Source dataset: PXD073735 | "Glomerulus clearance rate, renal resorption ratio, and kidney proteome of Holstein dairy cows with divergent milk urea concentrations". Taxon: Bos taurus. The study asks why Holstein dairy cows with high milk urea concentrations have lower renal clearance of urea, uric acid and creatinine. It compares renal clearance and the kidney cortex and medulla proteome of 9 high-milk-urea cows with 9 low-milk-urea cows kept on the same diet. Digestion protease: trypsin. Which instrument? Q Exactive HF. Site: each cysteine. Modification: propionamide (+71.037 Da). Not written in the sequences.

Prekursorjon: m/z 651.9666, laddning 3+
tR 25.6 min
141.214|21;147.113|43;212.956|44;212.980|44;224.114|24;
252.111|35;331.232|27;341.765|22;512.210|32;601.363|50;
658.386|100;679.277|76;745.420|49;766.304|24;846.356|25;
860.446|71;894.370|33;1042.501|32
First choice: NHPGGSESQEADSGGGGVALK (firm)
Elemental formula: C78H124N26O33
Theoretical neutral mass: 1952.8824 Da
Mass error: -2.3 ppm
Share of listed intensity explained: 79%
Backbone bonds with an ion: 11 of 20
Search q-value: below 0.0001
Species: Bos taurus
Observed mass: 1952.878 Da
Stretches of unproven order: N1-H2, P3-E7, G15-V18, A19-L20
Fragment matches:
mz,ion
147.113,y1
331.232,y3
601.363,y7
658.386,y8
745.420,y9
860.446,y10
252.111,b2
679.277,b7
766.304,b8
894.370,b9
512.210,b10(2+)
1042.501,y12-H2O
224.114,a2